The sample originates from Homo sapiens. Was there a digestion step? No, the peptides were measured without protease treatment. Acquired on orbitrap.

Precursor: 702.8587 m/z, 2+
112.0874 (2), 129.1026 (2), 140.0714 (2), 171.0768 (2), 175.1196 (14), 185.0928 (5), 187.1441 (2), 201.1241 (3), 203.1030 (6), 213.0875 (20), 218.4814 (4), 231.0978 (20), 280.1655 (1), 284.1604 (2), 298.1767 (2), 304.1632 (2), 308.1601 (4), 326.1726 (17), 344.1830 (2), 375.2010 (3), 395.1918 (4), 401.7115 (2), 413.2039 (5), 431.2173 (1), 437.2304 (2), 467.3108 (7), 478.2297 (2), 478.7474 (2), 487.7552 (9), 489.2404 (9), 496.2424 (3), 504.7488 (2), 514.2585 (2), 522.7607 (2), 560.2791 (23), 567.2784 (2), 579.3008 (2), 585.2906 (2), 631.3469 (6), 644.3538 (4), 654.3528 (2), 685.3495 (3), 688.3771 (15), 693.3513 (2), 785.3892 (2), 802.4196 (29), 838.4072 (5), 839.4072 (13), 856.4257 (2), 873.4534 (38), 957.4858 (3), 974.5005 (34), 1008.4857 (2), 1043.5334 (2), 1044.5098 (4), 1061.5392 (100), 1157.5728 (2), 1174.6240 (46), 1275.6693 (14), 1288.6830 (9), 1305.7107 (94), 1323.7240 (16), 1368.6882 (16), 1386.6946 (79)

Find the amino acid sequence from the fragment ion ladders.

At charge 2+, a precursor m/z of 702.8587 gives a neutral mass of 1403.703 Da.

Start at 19.018 (water plus a proton) and follow the y series from the C-terminus:
y1 175.1196: +156.1018 = R
y2 304.1632: +129.0436 = E
y3 375.2010: +71.0378 = A
y4 489.2404: +114.0394 = N
y5 560.2791: +71.0387 = A
y6 688.3771: +128.0980 = K
y7 802.4196: +114.0425 = N
y8 873.4534: +71.0338 = A
y9 974.5005: +101.0471 = T
y10 1061.5392: +87.0387 = S
y11 1174.6240: +113.0848 = L/I
y12 1275.6693: +101.0453 = T
Last y ion to MH+: 129.04 = E

For the b series, read from the N-terminus and start from a proton (1.007):
b2 231.0978: +230.0905 = possibly E + T, or M + V
b3 344.1830: +113.0852 = L/I
b4 431.2173: +87.0343 = S

For the matched peptide, ETISTANKANAER, the calculated mass is 1403.700 Da. Caveat: nothing in these steps tells L from I.

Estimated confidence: 0.99
Assigned peaks:
175.12 → y_1
304.16 → y_2
375.20 → y_3
489.24 → y_4
560.28 → y_5
688.38 → y_6
802.42 → y_7
401.71 → y_7^2
873.45 → y_8
437.23 → y_8^2
974.50 → y_9
487.76 → y_9^2
1061.54 → y_10
1174.62 → y_11
1275.67 → y_12
231.10 → b_2
344.18 → b_3
431.22 → b_4
785.39 → y_7-NH3
856.43 → y_8-NH3
957.49 → y_9-NH3
478.75 → y_9-H2O^2
1043.53 → y_10-H2O
1044.51 → y_10-NH3
522.76 → y_10-NH3^2
579.30 → y_11-NH3^2
213.09 → b_2-H2O
326.17 → b_3-H2O
413.20 → b_4-H2O
514.26 → b_5-H2O
585.29 → b_6-H2O
203.10 → a_2
201.12 → int IS
112.09 → Imm-R-NH3